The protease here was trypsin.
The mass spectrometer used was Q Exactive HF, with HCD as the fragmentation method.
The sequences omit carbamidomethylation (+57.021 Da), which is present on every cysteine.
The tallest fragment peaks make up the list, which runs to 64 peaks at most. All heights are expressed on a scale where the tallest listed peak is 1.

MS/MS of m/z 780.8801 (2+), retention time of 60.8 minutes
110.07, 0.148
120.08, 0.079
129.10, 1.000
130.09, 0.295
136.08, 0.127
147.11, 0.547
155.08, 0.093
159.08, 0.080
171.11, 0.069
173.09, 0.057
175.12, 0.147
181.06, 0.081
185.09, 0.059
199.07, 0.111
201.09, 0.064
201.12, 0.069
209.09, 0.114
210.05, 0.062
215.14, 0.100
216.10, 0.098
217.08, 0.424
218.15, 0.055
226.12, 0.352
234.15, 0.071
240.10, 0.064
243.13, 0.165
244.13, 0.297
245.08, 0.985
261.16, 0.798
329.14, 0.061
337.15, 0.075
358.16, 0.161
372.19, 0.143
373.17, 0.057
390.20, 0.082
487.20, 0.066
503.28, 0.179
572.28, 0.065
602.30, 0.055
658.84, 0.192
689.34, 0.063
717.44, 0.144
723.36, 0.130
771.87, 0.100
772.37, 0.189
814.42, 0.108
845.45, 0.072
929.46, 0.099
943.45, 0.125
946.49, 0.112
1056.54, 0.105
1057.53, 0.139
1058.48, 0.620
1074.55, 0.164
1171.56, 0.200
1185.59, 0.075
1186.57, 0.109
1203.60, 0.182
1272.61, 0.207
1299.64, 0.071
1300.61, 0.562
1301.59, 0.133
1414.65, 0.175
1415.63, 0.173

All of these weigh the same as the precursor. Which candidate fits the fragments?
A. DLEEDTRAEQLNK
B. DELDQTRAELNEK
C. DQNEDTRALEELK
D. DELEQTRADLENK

D
b and y ions that find a matching peak: 10 for A, 12 for B, 4 for C and 20 for D.

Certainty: near certain
Fragment assignments: [(129.10, "y1-H2O"), (245.08, "b2"), (261.16, "y2"), (1058.48, "b9"), (1300.61, "b11"), (147.11, "y1"), (217.08, "a2"), (244.13, "y2-NH3"), (130.09, "y1-NH3"), (1272.61, "a11"), (1171.56, "b10"), (658.84, "y11(2+)"), (772.37, "parent-NH3(2+)"), (1203.60, "y10"), (503.28, "y4"), (1414.65, "b12"), (243.13, "int EL"), (1074.55, "y9"), (358.16, "b3"), (372.19, "y3-H2O"), (1057.53, "y9-NH3"), (723.36, "y12(2+)"), (943.45, "b8"), (946.49, "y8"), (1186.57, "y10-NH3"), (1056.54, "y9-H2O"), (215.14, "int EL-CO"), (771.87, "parent-H2O(2+)"), (390.20, "y3"), (1185.59, "y10-H2O"), (845.45, "y7"), (1299.64, "y11-NH3"), (487.20, "b4"), (689.34, "y6"), (373.17, "y3-NH3"), (602.30, "y10(2+)")]